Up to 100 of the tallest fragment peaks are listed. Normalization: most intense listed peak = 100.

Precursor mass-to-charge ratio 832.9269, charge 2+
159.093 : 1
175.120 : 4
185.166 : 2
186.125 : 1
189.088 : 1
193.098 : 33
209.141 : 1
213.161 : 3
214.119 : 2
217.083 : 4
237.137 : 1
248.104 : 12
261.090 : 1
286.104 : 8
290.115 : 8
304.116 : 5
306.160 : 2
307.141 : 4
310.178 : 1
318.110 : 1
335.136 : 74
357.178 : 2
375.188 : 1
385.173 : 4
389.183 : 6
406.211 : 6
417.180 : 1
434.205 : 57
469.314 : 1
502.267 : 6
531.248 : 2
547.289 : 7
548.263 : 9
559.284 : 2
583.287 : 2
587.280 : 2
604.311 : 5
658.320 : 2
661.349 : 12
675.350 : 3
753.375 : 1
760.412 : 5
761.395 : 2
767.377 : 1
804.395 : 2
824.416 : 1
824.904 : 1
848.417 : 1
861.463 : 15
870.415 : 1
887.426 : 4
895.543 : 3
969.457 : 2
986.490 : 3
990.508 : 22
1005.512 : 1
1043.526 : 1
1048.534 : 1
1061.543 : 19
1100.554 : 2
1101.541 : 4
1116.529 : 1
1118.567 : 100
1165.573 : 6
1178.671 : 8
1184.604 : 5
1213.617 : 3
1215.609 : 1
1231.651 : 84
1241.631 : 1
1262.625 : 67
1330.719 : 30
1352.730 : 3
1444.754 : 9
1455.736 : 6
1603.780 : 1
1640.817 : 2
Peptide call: (+57.02)-YNVLGAETVLNQMR
Confidence: likely
Annotated peaks: 175.120 -> y1 | 185.166 -> internal-VL-CO | 186.125 -> internal-NV-CO | 193.098 -> a1 | 213.161 -> internal-VL | 214.119 -> internal-NV | 306.160 -> y2 | 307.141 -> a2 | 318.110 -> b2-NH3 | 335.136 -> b2 | 406.211 -> a3 | 417.180 -> b3-NH3 | 434.205 -> b3 | 547.289 -> b4 | 548.263 -> y4 | 587.280 -> b5-NH3 | 604.311 -> b5 | 658.320 -> b6-NH3 | 661.349 -> y5 | 675.350 -> b6 | 760.412 -> y6 | 804.395 -> b7 | 824.416 -> precursor-NH3++ | 861.463 -> y7 | 887.426 -> b8-H2O | 986.490 -> b9-H2O | 990.508 -> y8 | 1043.526 -> y9-H2O | 1061.543 -> y9 | 1101.541 -> y10-NH3 | 1118.567 -> y10 | 1213.617 -> b11-H2O | 1330.719 -> y12 | 1444.754 -> y13

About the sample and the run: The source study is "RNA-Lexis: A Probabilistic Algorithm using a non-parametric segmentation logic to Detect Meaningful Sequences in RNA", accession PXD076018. The specimen is from Homo sapiens. The peptides result from digestion with trypsin. Spectra were acquired on Orbitrap Exploris 480. Fragment m/z values are singly charged equivalents where a charge could be assigned, and as recorded otherwise.